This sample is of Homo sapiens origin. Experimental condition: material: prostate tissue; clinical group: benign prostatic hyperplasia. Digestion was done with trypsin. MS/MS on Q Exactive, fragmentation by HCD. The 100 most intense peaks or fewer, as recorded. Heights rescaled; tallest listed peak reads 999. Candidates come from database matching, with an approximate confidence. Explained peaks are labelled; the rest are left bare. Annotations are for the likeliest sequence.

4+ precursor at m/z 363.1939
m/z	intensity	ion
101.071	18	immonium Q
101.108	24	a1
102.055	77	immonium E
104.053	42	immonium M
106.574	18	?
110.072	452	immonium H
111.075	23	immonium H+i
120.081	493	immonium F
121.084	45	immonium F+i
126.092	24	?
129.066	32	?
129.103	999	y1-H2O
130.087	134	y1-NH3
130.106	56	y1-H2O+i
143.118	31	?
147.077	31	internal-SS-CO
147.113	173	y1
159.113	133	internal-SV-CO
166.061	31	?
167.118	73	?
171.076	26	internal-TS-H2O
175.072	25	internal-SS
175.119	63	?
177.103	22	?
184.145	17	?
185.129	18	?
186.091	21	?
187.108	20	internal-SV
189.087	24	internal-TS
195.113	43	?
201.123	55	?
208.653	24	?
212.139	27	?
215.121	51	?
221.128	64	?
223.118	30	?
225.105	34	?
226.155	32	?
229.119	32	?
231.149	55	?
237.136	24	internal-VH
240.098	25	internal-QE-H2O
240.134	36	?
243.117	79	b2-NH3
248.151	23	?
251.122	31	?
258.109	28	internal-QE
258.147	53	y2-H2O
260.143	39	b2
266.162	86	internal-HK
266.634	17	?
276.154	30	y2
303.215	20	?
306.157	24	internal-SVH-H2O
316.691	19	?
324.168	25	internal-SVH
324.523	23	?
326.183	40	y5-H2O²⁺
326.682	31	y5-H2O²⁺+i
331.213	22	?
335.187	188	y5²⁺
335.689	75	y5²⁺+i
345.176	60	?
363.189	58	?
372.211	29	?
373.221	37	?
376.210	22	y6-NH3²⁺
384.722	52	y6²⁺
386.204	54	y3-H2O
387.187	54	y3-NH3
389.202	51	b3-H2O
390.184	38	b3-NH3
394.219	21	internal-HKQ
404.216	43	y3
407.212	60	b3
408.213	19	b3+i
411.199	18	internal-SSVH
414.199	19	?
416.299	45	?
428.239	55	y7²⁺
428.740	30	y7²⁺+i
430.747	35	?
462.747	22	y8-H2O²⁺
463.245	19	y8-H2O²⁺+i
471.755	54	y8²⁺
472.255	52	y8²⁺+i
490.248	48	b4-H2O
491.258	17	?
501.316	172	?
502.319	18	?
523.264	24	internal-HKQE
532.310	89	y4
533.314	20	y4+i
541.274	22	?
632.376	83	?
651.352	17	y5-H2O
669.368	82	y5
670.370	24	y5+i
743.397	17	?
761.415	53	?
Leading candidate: KMFTSSVHKQEK [0.99]
PTMs: none; Formula: C63H104N18O19S; Backbone bonds with an ion: 10 of 11; Protein: Acrosomal protein KIAA1210 (KIAA1210, Q9ULL0); Protein's organism: Homo sapiens; Precursor neutral mass: 1448.746 Da